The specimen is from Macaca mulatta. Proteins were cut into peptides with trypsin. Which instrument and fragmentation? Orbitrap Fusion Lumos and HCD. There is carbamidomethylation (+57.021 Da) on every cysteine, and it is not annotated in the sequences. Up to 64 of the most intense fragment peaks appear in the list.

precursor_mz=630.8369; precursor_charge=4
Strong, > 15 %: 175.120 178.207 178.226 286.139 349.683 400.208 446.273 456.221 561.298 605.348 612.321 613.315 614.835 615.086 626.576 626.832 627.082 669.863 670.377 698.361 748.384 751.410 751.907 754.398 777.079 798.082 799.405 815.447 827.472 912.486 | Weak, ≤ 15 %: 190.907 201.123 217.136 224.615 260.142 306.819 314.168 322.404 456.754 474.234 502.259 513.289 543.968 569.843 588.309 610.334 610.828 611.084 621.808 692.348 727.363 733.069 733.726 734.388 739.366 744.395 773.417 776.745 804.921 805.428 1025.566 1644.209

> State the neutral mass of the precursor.
2519.318 Da [(m/z − 1.00728) × 4].

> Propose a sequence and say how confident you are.
KMLEEIM[Oxidation]KYEALILTHDASIR 99%

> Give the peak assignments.
y1 at 175.120; int(SI) at 201.123; b2 at 260.142; y6^2+ at 349.683; y7^2+ at 400.208; y4 at 446.273; y8^2+ at 456.754; b4 at 502.259; y9^2+ at 513.289; y14^3+ at 543.968; y5 at 561.298; y10^2+ at 569.843; y11^2+ at 605.348; precursor-CH4SO^4+ at 614.835; precursor-CH4SO^4+ 13C at 615.086; precursor-NH3^4+ at 626.576; precursor-NH3^4+ 13C at 626.832; precursor-NH3^4+ 13C2 at 627.082; y12^2+ at 669.863; b17^3+ at 692.348; y6 at 698.361; b6-NH3 at 727.363; b12-H2O^2+ at 739.366; b6 at 744.395; b12^2+ at 748.384; y13^2+ at 751.410; y13^2+ 13C at 751.907; y19^3+ at 754.398; y20^3+ at 798.082; y7 at 799.405; b13^2+ at 804.921; b13^2+ 13C at 805.428; y14^2+ at 815.447; y8 at 912.486; y9 at 1025.566

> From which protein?
Fibrinogen gamma chain (EGK_16177, F6UYY8), residues 114 to 134 (not unique: other genes encoding it, 1).

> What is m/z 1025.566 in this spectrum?
The ion y9 gives the peak at m/z 1025.566; it corresponds to the last 9 residues (ILTHDASIR), charge 1+.